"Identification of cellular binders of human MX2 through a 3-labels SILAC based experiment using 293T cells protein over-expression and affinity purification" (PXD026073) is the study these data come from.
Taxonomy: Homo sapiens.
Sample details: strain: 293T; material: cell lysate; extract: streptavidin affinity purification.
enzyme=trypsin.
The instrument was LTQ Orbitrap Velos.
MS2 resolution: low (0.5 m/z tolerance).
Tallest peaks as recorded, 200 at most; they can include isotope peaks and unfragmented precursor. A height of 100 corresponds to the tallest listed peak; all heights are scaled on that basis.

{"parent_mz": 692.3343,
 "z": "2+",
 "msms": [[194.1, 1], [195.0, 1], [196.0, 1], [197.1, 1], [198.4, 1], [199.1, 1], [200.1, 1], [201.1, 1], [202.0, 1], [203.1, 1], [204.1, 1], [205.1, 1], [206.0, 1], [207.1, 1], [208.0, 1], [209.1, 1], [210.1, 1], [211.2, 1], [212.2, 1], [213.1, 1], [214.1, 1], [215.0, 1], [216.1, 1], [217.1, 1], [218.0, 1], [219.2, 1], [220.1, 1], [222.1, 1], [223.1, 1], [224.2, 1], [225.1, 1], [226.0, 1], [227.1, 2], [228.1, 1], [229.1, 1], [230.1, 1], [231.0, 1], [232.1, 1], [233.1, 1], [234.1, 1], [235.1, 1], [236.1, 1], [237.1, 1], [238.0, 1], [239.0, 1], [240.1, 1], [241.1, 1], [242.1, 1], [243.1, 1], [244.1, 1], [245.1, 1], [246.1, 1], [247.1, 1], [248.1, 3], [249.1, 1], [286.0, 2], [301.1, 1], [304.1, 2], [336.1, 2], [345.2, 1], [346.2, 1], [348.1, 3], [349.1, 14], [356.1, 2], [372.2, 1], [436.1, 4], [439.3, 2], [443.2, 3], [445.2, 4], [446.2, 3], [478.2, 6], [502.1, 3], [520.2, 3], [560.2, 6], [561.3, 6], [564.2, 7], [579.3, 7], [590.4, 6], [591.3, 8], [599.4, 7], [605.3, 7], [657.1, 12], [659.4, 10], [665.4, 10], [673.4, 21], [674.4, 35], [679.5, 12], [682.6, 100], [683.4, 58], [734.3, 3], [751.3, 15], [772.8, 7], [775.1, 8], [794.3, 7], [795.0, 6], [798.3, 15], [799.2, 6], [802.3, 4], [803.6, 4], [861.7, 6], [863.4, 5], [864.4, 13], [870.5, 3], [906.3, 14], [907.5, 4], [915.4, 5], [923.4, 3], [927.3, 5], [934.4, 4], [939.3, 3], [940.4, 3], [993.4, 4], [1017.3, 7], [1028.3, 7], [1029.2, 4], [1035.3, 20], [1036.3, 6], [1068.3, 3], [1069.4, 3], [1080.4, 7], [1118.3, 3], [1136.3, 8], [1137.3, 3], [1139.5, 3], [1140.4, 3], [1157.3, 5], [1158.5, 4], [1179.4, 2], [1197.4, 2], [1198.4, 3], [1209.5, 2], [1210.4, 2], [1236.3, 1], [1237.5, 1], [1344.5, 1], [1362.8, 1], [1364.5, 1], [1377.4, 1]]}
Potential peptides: {"SSESELC(+57.02)IETPK(+4.03)": "firm, 99%"}
Chemical formula: C56H90[2H]4N14O24S; Theoretical neutral mass: 1382.6537 Da; Intensity explained: 24%; Cleavages seen: 8 of 11; Protein's organism: Homo sapiens; Residues the ladder does not order: S1-E3, P11-K12
Assigned peaks:
y2	248.1
y3	349.1
y4	478.2
b5-H2O	502.1
b5	520.2
y5	591.3
y6-NH3	734.3
y6	751.3
b7-H2O	775.1
y7	864.4
b8	906.3
b8 isotope	907.5
y8	993.4
b9-H2O	1017.3
b9	1035.3
b9 isotope	1036.3
y9	1080.4
b10-H2O	1118.3
b10	1136.3
b10 isotope	1137.3